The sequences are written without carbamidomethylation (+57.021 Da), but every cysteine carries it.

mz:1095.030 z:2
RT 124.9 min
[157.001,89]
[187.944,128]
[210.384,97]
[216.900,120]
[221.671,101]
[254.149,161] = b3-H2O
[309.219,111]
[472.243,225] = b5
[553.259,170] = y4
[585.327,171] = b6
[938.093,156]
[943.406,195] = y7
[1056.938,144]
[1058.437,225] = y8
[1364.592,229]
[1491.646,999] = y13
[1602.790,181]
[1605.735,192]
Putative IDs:
* ATVAEILGASAFDFQDENYK (probable)
Molecular formula: C98H145N23O34
Share of listed intensity explained: 58%
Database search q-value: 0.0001
Protein: DNA segment, Chr 17, human D6S56E 5 (D17H6S56E-5, A0ABJ3HKP8)
Residues: 469-488

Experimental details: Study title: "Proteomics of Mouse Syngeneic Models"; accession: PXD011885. The sample material stems from Mus musculus. Experimental condition: strain: 4T1; tumor type: breast cancer; extract: membrane-enriched fraction. Digestion enzyme: trypsin. Instrument = Q Exactive; fragmentation = HCD.